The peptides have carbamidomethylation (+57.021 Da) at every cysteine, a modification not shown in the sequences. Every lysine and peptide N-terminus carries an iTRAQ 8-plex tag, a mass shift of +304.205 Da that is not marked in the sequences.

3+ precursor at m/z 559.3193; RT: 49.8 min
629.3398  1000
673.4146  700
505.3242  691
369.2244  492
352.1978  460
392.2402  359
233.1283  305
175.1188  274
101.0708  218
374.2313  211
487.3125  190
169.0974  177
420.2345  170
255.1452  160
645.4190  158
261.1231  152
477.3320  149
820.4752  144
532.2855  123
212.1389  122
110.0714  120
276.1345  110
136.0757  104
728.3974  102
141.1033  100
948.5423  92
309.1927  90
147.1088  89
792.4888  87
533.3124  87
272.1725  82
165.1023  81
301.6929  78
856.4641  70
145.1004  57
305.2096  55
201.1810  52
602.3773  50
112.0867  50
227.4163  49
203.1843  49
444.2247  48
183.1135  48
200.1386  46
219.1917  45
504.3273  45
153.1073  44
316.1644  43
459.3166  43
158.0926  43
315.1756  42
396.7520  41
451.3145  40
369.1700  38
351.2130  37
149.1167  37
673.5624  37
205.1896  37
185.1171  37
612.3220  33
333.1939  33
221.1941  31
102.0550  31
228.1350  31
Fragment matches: 101.0708 = immonium Q, 112.0867 = immonium R-17, 136.0757 = immonium Y, 141.1033 = internal PA-28, 158.0926 = y1-17, 169.0974 = internal PA, 175.1188 = y1, 185.1171 = y3(2+), 200.1386 = internal QV-28, 228.1350 = internal QV, 233.1283 = internal PY-28, 255.1452 = y2-17, 261.1231 = internal PY, 272.1725 = y2, 276.1345 = internal FQ, 305.2096 = tag ion, 315.1756 = y5(2+), 316.1644 = internal PAF, 351.2130 = y3-18, 352.1978 = y3-17, 369.2244 = y3, 392.2402 = b1, 444.2247 = internal PAFQ, 477.3320 = a2, 487.3125 = b2-18, 505.3242 = b2, 532.2855 = y4, 602.3773 = b3, 612.3220 = y5-17, 629.3398 = y5, 645.4190 = a4, 673.4146 = b4, 728.3974 = y6, 792.4888 = a5, 820.4752 = b5, 856.4641 = y7, 948.5423 = b6
First choice: SLPAFQVPYPPR
Confidence in the match: 0.99
Could also be: none
Chemical formula: C73[13C]7H122N19[15N]O19; Monoisotopic mass: 1674.9400 Da; Error: -2.4 ppm; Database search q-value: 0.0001; Protein: Endoplasmic reticulum protein SC65 (P3H4, A0A452G6I6); Precursor neutral mass: 1674.936 Da

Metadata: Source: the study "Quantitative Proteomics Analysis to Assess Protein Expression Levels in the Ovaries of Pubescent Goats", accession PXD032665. The biological source of the sample is Capra hircus. Experimental condition: strain: Anhui white goat; material: ovary; itraq mix: prepubertal and pubertal ovaries. The digest was prepared with trypsin. For these measurements the instrument was Q Exactive HF.